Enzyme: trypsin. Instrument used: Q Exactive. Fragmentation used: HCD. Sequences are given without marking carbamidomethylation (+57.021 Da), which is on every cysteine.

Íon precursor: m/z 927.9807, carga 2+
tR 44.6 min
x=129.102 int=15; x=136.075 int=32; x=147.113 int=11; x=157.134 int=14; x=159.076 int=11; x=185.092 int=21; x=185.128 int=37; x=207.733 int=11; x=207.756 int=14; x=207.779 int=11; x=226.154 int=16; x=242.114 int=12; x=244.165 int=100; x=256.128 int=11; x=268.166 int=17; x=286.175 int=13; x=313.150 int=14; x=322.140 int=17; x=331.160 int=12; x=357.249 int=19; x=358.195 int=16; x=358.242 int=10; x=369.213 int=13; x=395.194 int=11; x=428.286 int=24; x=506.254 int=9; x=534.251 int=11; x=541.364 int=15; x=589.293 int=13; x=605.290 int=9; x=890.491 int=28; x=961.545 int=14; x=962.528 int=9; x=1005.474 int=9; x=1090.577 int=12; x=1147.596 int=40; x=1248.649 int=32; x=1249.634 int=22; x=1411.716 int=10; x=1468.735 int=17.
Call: IATTGYTGEAGYEIALPK
Match confidence: firm, 99%
Mods: none | Molecular formula: C84H131N19O28 | Monoisotopic mass: 1853.9411 Da | Explained intensity: 73% | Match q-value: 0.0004 | Measured neutral mass: 1853.947 Da | Termini: one end was not made by the enzyme | Order not fixed by the main ion series: I1-A2, G11-E13
Interpreted peaks:
y1-H2O 129.102
Imm-Y 136.075
y1 147.113
a2 157.134
TG internal 159.076
b2 185.128
y2-H2O 226.154
y2 244.165
b3-H2O 268.166
b3 286.175
TGY internal 322.140
ATTG internal 331.160
y3 357.249
b4-H2O 369.213
y4 428.286
y5 541.364
b6-H2O 589.293
y8 890.491
y9 961.545
y10 1090.577
y11 1147.596
y12 1248.649
y13 1411.716
y14 1468.735